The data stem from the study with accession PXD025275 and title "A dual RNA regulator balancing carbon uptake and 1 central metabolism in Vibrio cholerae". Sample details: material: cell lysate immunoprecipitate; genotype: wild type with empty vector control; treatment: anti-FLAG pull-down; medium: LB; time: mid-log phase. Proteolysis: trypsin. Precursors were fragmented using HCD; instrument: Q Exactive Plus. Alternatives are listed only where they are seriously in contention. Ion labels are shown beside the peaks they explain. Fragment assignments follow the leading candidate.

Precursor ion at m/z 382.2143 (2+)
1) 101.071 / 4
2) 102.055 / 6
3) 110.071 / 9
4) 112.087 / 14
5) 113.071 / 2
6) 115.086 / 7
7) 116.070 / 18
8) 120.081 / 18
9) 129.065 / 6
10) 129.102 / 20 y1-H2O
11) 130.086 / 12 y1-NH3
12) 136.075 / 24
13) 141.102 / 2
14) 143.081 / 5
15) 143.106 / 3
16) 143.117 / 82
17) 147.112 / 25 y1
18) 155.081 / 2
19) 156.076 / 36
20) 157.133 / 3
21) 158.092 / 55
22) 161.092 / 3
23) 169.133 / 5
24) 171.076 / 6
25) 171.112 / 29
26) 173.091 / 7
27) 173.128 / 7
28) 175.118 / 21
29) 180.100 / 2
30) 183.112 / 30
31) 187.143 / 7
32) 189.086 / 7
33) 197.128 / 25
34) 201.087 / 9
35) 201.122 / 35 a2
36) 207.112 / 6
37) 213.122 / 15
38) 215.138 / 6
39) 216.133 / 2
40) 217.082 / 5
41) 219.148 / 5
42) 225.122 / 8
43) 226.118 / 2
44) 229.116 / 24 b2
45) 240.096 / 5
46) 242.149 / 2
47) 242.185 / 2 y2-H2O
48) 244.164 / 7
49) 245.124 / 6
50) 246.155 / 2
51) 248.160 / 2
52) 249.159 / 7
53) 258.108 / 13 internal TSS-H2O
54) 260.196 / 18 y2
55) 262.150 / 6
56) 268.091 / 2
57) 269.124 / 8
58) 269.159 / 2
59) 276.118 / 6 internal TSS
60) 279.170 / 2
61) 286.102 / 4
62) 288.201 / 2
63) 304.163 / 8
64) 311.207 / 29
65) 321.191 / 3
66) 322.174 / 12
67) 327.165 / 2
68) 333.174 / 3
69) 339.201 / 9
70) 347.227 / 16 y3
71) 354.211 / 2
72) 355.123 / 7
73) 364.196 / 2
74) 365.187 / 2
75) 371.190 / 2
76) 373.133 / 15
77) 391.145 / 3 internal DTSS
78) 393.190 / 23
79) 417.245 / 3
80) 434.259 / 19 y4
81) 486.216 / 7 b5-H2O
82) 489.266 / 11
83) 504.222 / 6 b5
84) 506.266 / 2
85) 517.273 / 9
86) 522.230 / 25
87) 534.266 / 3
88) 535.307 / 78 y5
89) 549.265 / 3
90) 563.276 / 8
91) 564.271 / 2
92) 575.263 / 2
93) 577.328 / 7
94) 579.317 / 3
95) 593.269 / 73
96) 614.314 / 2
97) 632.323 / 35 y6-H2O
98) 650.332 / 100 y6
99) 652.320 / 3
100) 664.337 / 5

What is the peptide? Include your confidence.
LDTSSLK (confidence 99%)

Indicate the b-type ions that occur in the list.
b2 and b5.

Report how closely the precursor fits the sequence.
The error is +2.2 ppm relative to the theoretical m/z of 382.2134.